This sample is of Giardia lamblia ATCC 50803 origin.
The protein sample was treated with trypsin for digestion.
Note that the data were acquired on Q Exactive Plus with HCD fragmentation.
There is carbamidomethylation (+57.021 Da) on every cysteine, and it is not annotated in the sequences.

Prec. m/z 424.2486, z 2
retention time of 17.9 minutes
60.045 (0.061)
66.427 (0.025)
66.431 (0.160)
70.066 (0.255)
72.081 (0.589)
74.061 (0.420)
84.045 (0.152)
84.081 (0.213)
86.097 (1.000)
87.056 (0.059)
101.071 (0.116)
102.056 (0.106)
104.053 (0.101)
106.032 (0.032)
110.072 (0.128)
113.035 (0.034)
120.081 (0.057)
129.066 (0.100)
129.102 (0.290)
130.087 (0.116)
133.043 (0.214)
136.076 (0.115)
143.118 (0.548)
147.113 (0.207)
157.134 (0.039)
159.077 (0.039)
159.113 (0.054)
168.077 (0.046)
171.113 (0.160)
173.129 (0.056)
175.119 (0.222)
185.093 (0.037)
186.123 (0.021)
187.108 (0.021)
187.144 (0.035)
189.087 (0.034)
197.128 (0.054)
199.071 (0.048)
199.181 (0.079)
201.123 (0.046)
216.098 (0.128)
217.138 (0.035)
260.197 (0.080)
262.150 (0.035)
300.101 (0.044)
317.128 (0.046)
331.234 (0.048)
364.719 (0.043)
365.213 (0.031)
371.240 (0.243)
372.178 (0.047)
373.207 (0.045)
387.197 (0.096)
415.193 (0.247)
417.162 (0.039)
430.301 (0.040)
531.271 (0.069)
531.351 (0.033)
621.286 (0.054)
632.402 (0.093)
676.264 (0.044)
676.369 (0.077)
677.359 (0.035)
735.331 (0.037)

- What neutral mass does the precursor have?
  The neutral mass is 846.483 Da, from (m/z − 1.00728) × 2.

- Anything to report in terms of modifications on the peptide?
  No, nothing to report.

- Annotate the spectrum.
  m/z 147.113: y1 +K
m/z 260.197: y2 +I
m/z 331.234: y3 +A
m/z 430.301: y4 +V
m/z 531.351: y5 +T
m/z 632.402: y6 +T
m/z 216.098: b2 +TN
m/z 129.102: y1-18
m/z 130.087: y1-17
m/z 364.719: y7-18^2
m/z 365.213: y7-17^2
m/z 199.071: b2-17
m/z 74.061: a1
m/z 373.207: internal-TTVA
m/z 72.081: immonium V
m/z 84.081: immonium K-17
m/z 86.097: immonium L/I
m/z 87.056: immonium N

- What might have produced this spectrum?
  TNTTVAIK
Confidence: 99%
Alternative assignments: none close

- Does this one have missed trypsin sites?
  None present.

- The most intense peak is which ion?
  m/z: 86.097 | Ion: immonium L/I | Description: the immonium ion of leucine or isoleucine